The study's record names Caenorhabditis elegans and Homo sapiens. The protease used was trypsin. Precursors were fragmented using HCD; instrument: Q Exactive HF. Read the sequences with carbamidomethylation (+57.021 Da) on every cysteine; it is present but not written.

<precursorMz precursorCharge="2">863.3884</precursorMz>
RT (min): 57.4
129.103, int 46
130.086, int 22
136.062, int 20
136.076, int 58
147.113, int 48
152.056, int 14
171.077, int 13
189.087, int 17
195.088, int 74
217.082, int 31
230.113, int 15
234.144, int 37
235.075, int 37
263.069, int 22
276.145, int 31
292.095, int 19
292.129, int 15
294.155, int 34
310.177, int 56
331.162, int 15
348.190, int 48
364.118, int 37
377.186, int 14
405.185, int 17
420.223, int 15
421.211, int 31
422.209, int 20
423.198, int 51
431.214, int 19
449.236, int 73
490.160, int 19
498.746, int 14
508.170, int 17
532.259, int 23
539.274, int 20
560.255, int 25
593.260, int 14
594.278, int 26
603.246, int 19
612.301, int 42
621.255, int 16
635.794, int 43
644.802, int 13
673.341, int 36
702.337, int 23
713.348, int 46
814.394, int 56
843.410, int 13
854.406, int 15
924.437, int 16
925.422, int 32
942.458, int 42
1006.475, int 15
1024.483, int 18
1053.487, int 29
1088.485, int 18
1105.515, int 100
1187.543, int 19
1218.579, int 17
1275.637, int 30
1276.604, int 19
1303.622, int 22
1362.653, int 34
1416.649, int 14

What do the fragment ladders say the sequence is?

The precursor at m/z 863.3884 with charge 2+ has a neutral mass of 1724.762 Da.

y series (read from the C-terminus; start 19.018, water plus a proton):
y1 147.113: +128.095 = K
y2 234.144: +87.031 = S
y3 348.190: +114.046 = N
y4 449.236: +101.046 = T
y5 612.301: +163.065 = Y
y6 713.348: +101.047 = T
y7 814.394: +101.046 = T
y8 942.458: +128.064 = Q
y9 1105.515: +163.057 = Y
y11 1275.637: +170.122 = maybe A + V, or G + L/I; order not shown
y12 1362.653: +87.016 = S
Taking the last y ion from MH+ leaves 363.12 = an open gap

b series, read from the N-terminus, starting from a proton (1.007):
b2 217.082: +216.075 = maybe D + T, or E + S; order not shown
b3 364.118: +147.036 = M(+15.99)
b5 508.170: +144.052 = maybe G + S; order not shown
b6 621.255: +113.085 = L/I

Joining the ladders at b 508.170 and y 1275.637: 57.03 = G

These singly charged ions give only part of the sequence: [gap 216.075]M(+15.99)SGLYQTTYTNSK. L = Leu or Ile.

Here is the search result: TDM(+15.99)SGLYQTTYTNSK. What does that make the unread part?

216.075 Da is TD, whose residues add up to 216.075.
Its calculated mass is 1724.756 Da, and the precursor gives 1724.762.

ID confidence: 99%
Peak annotations: 129.103 = y1-H2O | 130.086 = y1-NH3 | 136.076 = immonium Y | 147.113 = y1 | 189.087 = a2 | 217.082 = b2 | 230.113 = internal-QT | 234.144 = y2 | 235.075 = internal-M(+15.99)S | 263.069 = internal-DM(+15.99) | 292.095 = internal-M(+15.99)SG | 292.129 = internal-YQ | 331.162 = y3-NH3 | 348.190 = y3 | 364.118 = b3 | 421.211 = internal-SGLY | 449.236 = y4 | 490.160 = b5-H2O | 508.170 = b5 | 593.260 = a6 | 603.246 = b6-H2O | 612.301 = y5 | 621.255 = b6 | 713.348 = y6 | 814.394 = y7 | 924.437 = y8-H2O | 925.422 = y8-NH3 | 942.458 = y8 | 1088.485 = y9-NH3 | 1105.515 = y9 | 1275.637 = y11 | 1362.653 = y12
Further peaks fit a co-eluting peptide: HGVEHLSTYYTQYK [z=2] - 195.088 = b2 | 294.155 = b3 | 310.177 = y2 | 423.198 = b4 | 560.255 = b5 | 673.341 = b6 | 1024.483 = b9 | 1053.487 = y8 | 1187.543 = b10 | 1416.649 = b12